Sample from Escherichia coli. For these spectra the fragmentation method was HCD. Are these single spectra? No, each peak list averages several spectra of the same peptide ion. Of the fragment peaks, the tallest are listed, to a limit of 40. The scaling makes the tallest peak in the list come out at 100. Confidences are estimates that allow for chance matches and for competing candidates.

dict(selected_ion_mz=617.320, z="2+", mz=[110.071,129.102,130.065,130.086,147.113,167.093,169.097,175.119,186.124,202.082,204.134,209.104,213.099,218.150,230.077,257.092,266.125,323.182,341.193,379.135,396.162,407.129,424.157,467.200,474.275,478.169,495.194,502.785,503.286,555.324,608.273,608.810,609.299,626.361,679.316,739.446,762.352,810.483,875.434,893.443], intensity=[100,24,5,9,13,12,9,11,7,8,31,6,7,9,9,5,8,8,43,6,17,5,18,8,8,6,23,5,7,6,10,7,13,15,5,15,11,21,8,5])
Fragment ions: 147.11: y1 +K, 204.13: y2 +G, 341.19: y3 +H, 555.32: y5 +TI, 626.36: y6 +A, 739.45: y7 +I, 810.48: y8 +A, 474.28: y9 2+ +H, 502.79: y10 2+ +G, 230.08: b2 +ND, 424.16: b4 +GH, 495.19: b5 +A, 608.27: b6 +I, 679.32: b7 +A, 893.44: b9 +TI, 129.10: y1-H2O, 130.09: y1-NH3, 186.12: y2-H2O, 323.18: y3-H2O, 407.13: b4-NH3, 478.17: b5-NH3, 762.35: b8-H2O, 875.43: b9-H2O, 202.08: a2, 396.16: a4, 467.20: a5, 608.81: p-NH3 2+, 209.10: internal HA, 266.13: internal GHA, 110.07: H immonium
Leading candidate: NDGHAIATIHGK
Confidence: 0.99
Modified residues: none | Molecular formula: C52H84N18O17 | Calculated mass: 1232.6262 Da | Explained intensity: 85% | Bonds covered: 9 of 11 | Protein: Probable ATP-binding protein YheS (yheS, P63389) | Protein positions: 105-116 | Organism: Escherichia coli